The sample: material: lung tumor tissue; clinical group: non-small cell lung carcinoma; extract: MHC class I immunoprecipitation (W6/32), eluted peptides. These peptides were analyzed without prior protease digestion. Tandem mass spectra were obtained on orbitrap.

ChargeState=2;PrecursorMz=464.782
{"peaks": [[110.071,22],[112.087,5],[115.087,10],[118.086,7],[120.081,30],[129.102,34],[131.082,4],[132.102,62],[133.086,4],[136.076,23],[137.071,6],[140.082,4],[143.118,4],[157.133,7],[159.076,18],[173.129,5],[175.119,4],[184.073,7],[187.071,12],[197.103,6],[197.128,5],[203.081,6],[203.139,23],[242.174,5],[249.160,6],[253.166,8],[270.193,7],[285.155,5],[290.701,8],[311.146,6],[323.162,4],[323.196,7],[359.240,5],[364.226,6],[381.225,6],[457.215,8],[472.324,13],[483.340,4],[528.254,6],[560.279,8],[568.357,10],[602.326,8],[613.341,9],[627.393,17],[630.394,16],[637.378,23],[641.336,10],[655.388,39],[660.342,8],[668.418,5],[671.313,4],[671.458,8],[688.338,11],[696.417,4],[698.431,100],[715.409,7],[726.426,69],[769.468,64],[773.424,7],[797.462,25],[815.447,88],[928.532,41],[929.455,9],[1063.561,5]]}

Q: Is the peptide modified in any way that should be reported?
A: No reportable modification.

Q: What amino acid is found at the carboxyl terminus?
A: Leucine or isoleucine [L/I].

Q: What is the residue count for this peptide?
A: Residue count: 9.

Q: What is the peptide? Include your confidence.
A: IRQLGSAAL
How sure: 99%
Other possibilities: -

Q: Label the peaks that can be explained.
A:
112.087	imm. R-17
132.102	y1
203.139	y2
253.166	b2-17
270.193	b2
381.225	b3-17
568.357	b5
627.393	a6
637.378	b6-18
655.388	b6
698.431	a7
726.426	b7
769.468	a8
797.462	b8
Another precursor seems to contribute: GRAGDALRL/2 at m/z 464.77, with b5 457.215, y4 472.324, b6 528.254, b7 641.336, y7 715.409